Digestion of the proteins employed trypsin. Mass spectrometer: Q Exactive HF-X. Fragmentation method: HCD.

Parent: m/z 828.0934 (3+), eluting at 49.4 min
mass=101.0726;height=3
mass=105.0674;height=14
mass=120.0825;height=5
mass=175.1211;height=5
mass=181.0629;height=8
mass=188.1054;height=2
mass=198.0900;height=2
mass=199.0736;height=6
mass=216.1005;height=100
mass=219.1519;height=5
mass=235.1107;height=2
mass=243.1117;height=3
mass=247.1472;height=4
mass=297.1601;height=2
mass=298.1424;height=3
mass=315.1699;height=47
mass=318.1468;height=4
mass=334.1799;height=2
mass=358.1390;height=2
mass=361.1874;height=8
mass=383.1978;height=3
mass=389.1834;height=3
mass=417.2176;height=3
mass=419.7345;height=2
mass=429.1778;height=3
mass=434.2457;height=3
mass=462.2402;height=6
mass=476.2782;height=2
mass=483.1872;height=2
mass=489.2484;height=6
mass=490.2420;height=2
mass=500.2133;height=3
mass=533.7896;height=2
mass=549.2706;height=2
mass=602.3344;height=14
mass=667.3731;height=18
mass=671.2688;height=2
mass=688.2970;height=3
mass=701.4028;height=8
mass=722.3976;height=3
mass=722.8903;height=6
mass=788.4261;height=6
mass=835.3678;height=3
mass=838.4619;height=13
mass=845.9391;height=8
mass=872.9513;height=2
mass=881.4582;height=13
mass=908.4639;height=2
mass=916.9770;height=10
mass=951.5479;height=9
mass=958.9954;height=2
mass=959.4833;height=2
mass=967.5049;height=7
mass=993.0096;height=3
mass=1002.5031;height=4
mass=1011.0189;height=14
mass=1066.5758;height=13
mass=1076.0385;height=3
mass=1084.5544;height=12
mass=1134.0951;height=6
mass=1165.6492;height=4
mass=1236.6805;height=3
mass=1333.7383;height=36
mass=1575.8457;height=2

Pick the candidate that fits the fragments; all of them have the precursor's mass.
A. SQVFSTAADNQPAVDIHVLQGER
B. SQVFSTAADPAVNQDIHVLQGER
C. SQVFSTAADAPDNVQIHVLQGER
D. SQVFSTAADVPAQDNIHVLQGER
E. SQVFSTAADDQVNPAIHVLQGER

A; SQVFSTAADNQPAVDIHVLQGER. Compare the matched b and y ions: 28 for A, 24 for B, 22 for C, 22 for D and 22 for E.

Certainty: 99%
Fragment annotation: [(101.0726, "Q immonium"), (120.0825, "F immonium"), (175.1211, "y1"), (188.1054, "a2"), (198.0900, "b2-H2O"), (199.0736, "b2-NH3"), (216.1005, "b2"), (219.1519, "VF-CO internal"), (235.1107, "FS internal"), (243.1117, "NQ internal"), (247.1472, "VF internal"), (297.1601, "b3-H2O"), (298.1424, "b3-NH3"), (315.1699, "b3"), (334.1799, "VFS internal"), (358.1390, "DNQ internal"), (361.1874, "y3"), (383.1978, "PAVD internal"), (419.7345, "y7^2"), (429.1778, "ADNQ internal"), (434.2457, "a4"), (462.2402, "b4"), (476.2782, "y8^2"), (489.2484, "y4"), (533.7896, "y9^2"), (549.2706, "b5"), (602.3344, "y5"), (667.3731, "y12^2"), (701.4028, "y6"), (722.3976, "y13-H2O^2"), (722.8903, "y13-NH3^2"), (788.4261, "y14^2"), (838.4619, "y7"), (845.9391, "y15^2"), (872.9513, "y16-NH3^2"), (881.4582, "y16^2"), (908.4639, "y17-NH3^2"), (916.9770, "y17^2"), (951.5479, "y8"), (958.9954, "y18-NH3^2"), (967.5049, "y18^2"), (1002.5031, "y19-NH3^2"), (1011.0189, "y19^2"), (1066.5758, "y9"), (1076.0385, "y20-NH3^2"), (1084.5544, "y20^2"), (1134.0951, "y21^2"), (1165.6492, "y10"), (1236.6805, "y11"), (1333.7383, "y12"), (1575.8457, "y14")]